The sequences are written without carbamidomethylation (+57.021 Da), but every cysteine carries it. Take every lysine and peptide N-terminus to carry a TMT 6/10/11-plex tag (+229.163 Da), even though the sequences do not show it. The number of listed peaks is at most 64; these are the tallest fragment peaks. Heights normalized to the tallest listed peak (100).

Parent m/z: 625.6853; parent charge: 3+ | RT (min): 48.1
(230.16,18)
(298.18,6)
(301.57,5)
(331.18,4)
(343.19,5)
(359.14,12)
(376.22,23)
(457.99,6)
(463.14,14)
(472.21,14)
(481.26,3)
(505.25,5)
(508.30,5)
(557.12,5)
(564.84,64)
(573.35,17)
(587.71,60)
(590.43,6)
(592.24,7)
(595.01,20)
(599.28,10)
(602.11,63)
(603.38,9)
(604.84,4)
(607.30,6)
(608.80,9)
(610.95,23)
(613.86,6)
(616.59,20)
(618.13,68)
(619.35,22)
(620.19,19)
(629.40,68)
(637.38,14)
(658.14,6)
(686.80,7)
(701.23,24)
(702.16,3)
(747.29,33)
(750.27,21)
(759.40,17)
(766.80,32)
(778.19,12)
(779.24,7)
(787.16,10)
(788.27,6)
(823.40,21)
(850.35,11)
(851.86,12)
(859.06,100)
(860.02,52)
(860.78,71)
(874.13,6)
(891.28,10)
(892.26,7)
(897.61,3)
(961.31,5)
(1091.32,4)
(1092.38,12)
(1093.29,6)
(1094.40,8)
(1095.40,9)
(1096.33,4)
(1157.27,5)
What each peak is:
| m/z | ion |
|---|---|
| 301.57 | y3²⁺ |
| 343.19 | b1 |
| 359.14 | y1-NH3 |
| 376.22 | y1 |
| 472.21 | b6-H2O²⁺ |
| 481.26 | b6²⁺ |
| 505.25 | y2 |
| 508.30 | y7²⁺ |
| 564.84 | y8²⁺ |
| 587.71 | b8²⁺ |
| 602.11 | y3 |
| 618.13 | b3 |
| 629.40 | y9²⁺ |
| 637.38 | b9²⁺ |
| 686.80 | y10²⁺ |
| 701.23 | y4 |
| 702.16 | y4+i |
| 747.29 | b4 |
| 750.27 | b11²⁺ |
| 766.80 | y11²⁺ |
| 961.31 | b6 |
Putative IDs:
1. ICDEITGRVPEK, probability 99%
Elemental formula: C75[13C]8H141N19[15N]2O25S
Monoisotopic mass: 1874.0337 Da
Source protein: Glycerol-3-phosphate dehydrogenase 1-like protein (Gpd1l, Q3ULJ0)
Protein's organism: Mus musculus
Order not shown by the fragments: G7-R8

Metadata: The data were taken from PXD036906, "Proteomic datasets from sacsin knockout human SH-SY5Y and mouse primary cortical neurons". Species of origin: Mus musculus. Proteins were subjected to digestion with trypsin. Fragmented using CID. Expect fragment mass errors of up to 0.5 m/z.